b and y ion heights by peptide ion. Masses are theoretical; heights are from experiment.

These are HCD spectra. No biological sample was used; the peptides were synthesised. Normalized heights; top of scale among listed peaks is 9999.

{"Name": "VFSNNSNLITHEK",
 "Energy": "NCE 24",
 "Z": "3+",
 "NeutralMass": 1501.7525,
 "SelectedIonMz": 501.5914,
 "mz_array": [147.113,207.111,247.144,257.635,276.155,314.177,334.176,370.719,413.214,427.740,448.219,471.256,514.262,528.278,562.262,585.299,614.309,627.346,628.815,649.294,678.831,702.349,740.430,763.337,854.473,876.421,941.505,1055.548],
 "intensity_array": [208,73,1417,43,213,116,99,100,323,95,55,134,1578,379,133,546,36,1357,9999,60,136,4719,470,230,451,157,371,208],
 "assignment": ["y1","y3++","b2","y4++","y2","y5++","b3","y6++","y3","y7++","b4","y8++","y4","y9++","b5","y10++","b11++","y5","y11++","b6","b12++","y12++","y6","b7","y7","b8","y8","y9"]}

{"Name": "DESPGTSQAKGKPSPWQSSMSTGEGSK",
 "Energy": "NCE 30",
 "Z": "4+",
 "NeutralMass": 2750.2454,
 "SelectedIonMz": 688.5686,
 "mz_array": [147.113,245.077,291.166,332.109,477.230,578.278,665.310,691.306,722.348,756.030,775.038,796.351,807.389,836.399,847.396,875.907,883.383,970.415,975.473,1083.018,1098.473],
 "intensity_array": [721,7782,304,1919,848,375,1974,955,663,306,1886,1163,9999,7138,719,304,1034,2468,737,385,748],
 "assignment": ["y1","b2","y3","b3","y5","y6","y7","y13++","y21+++","y22+++","y23+++","y8","y24+++","y25+++","y16++","y17++","y9","y10","y19++","y21++","y11"]}

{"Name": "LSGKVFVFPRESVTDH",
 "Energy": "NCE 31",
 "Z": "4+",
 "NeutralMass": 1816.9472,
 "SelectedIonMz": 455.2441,
 "mz_array": [156.077,201.123,271.104,372.151,386.240,470.728,471.220,485.308,520.944,539.951,544.262,558.252,568.962,593.796,632.377,667.330,674.375,716.865,731.445,780.912,940.448,1087.517,1186.585],
 "intensity_array": [8871,1266,1810,1030,161,4792,2201,360,1399,1147,5102,234,9364,3510,874,9999,184,6342,739,259,1203,651,184],
 "assignment": ["y1","b2","y2","y3","b4","y8++","y4","b5","y13+++","y14+++","y9++","y5","y15+++","y10++","b6","y11++","b12++","y12++","b7","y13++","y8","y9","y10"]}

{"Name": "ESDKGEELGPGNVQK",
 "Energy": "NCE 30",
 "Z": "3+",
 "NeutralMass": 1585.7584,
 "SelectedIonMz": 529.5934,
 "mz_array": [147.113,217.082,275.171,321.682,350.193,374.240,388.159,406.735,444.701,488.283,517.225,545.304,642.357,646.268,685.849,699.378,720.834,729.365,775.310,812.462,888.395,945.416],
 "intensity_array": [1650,270,586,9999,3379,475,231,424,120,468,290,2927,7978,543,451,7607,209,810,2990,519,516,600],
 "assignment": ["y1","b2","y2","y6++","y7++","y3","b7++","y8++","b8++","y4","b5","y5","y6","b6","y13++","y7","b14++","y14++","b7","y8","b8","b9"]}

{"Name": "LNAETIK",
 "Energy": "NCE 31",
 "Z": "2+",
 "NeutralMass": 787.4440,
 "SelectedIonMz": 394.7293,
 "mz_array": [147.113,228.134,260.197,361.245,490.287,561.324,675.367],
 "intensity_array": [4465,2306,1280,2531,1589,7968,9999],
 "assignment": ["y1","b2","y2","y3","y4","y5","y6"]}

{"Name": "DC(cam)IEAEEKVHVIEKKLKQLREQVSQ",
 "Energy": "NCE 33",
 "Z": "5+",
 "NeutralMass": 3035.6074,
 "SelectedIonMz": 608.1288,
 "mz_array": [147.076,234.108,276.065,333.177,389.149,518.192,558.312,589.229,606.272,609.367,614.854,655.806,678.902,730.774,742.949,773.788,807.470,816.803,840.482,859.463,859.467,883.496,902.153,913.547,982.076,987.522,1031.610,1095.658],
 "intensity_array": [7045,3693,9999,69,918,359,155,112,277,64,134,83,111,249,125,552,181,129,920,98,98,395,277,116,116,112,93,110],
 "assignment": ["y1","y2","b2","y3","b3","b4","y9++","b5","b10++","y15+++","y10++","b11++","y11++","y18+++","y12++","y19+++","y13++","y20+++","y21+++","y7","b21+++","y22+++","b22+++","y15++","y16++","y8","y17++","y18++"]}

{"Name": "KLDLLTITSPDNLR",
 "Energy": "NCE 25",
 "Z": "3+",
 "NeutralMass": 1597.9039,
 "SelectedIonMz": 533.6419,
 "mz_array": [175.119,242.186,288.203,307.666,342.718,351.182,357.213,401.706,402.246,449.784,470.297,517.273,583.381,614.326,684.429,701.358,797.513,802.405,898.561,915.489,985.593,1016.537],
 "intensity_array": [674,261,249,6113,279,2269,254,585,748,1357,470,837,1169,9999,3574,4343,2710,3579,837,167,510,104],
 "assignment": ["y1","b2","y2","y5++","b6++","y6++","b3","y7++","y3","b8++","b4","y4","b5","y5","b6","y6","b7","y7","b8","y8","b9","y9"]}

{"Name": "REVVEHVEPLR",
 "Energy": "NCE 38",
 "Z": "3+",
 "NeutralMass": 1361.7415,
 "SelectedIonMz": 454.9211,
 "mz_array": [175.119,193.132,286.151,288.203,375.698,385.256,425.233,484.288,489.754,514.298,538.280,613.330,750.389,879.468,978.500,978.537],
 "intensity_array": [3027,179,546,270,3442,4936,341,2231,331,3283,99,9999,1792,272,106,106],
 "assignment": ["y1","y3++","b2","y2","b6++","y3","b7++","b4","b8++","y4","b9++","b5","b6","y7","b8","y8"]}

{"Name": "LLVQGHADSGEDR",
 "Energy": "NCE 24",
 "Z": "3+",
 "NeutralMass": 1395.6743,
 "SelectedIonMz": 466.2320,
 "mz_array": [175.119,227.175,282.125,290.146,324.695,326.244,360.214,417.727,419.188,443.686,454.302,472.197,476.210,489.754,536.226,563.242,585.760,611.789,642.302,678.269,749.306,886.365,943.386,1071.445],
 "intensity_array": [126,1521,14,170,33,120,16,22,16,278,21,808,67,11,1352,219,9999,10,2190,186,256,53,296,11],
 "assignment": ["y1","b2","y5++","y2","b6++","b3","b7++","b8++","y3","y8++","b4","y9++","y4","b10++","y10++","y5","y11++","b12++","y12++","y6","y7","y8","y9","y10"]}

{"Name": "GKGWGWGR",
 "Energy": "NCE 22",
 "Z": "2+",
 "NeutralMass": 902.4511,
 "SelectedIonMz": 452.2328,
 "mz_array": [175.119,186.124,232.140,243.145,331.164,359.675,418.220,423.722,429.224,475.241,486.246,661.320,672.325,718.342,729.347],
 "intensity_array": [130,4360,284,384,41,54,396,830,1155,2741,128,1520,111,9999,117],
 "assignment": ["y1","b2","y2","b3","y5++","y6++","y3","y7++","b4","y4","b5","y5","b6","y6","b7"]}

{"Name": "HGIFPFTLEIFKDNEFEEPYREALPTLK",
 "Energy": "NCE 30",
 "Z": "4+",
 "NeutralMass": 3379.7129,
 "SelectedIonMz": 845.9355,
 "mz_array": [147.113,195.088,260.197,276.650,308.172,361.245,400.708,455.240,457.250,458.297,521.771,552.293,571.381,594.343,642.419,658.864,693.685,699.361,742.707,773.409,780.402,796.920,800.409,823.416,830.430,861.111,861.441,894.794,913.493,918.462,937.454,968.486,975.148,975.976,976.167,1025.190,1033.007,1040.023,1042.536,1081.892,1113.557,1155.620,1170.099,1187.678,1234.621,1291.163,1302.688,1341.687,1463.747],
 "intensity_array": [4626,9999,2993,571,7031,403,1726,7143,1764,6435,2079,288,577,3381,428,2888,1195,2097,2438,992,1356,2035,3300,665,616,626,1517,485,2253,2074,732,522,1114,4812,5468,3066,502,3803,5610,1390,4111,2561,1728,1105,1334,578,1467,549,768],
 "assignment": ["y1","b2","y2","b5++","b3","y3","b7++","b4","b8++","y4","b9++","b5","y5","y10++","y6","y11++","y17+++","b6","y18+++","b13++","y19+++","y13++","b7","y20+++","b14++","y21+++","y14++","y22+++","b8","y15++","b23+++","b16++","b24+++","y16++","y24+++","y25+++","b17++","y17++","b9","y27+++","y18++","b10","y19++","y10","y20++","y21++","b11","y22++","y24++"]}

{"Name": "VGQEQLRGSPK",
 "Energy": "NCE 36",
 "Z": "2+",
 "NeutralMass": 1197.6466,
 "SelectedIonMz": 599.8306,
 "mz_array": [147.113,157.097,244.166,285.156,331.198,388.219,393.235,414.198,457.756,521.786,526.778,544.320,550.296,655.341,657.404,785.463,811.442,868.464,914.505,955.496,1042.564,1052.548,1099.585],
 "intensity_array": [1816,2239,9999,2734,975,1066,536,883,987,2023,190,2510,9984,175,3706,5912,1228,1034,9076,6547,1457,138,5629],
 "assignment": ["y1","b2","y2","b3","y3","y4","y7++","b4","y8++","y9++","b10++","y5","y10++","b6","y6","y7","b7","b8","y8","b9","y9","b10","y10"]}

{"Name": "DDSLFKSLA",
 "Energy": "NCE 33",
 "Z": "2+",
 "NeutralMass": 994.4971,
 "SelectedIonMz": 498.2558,
 "mz_array": [203.139,231.061,290.171,318.093,339.713,383.229,397.190,418.266,431.177,565.334,578.246,678.419,706.341,765.451,793.373,906.457],
 "intensity_array": [1081,9130,293,5029,343,213,142,4196,1227,9999,1065,1988,465,2903,3071,473],
 "assignment": ["y2","b2","y3","b3","y6++","y7++","b7++","y4","b4","y5","b5","y6","b6","y7","b7","b8"]}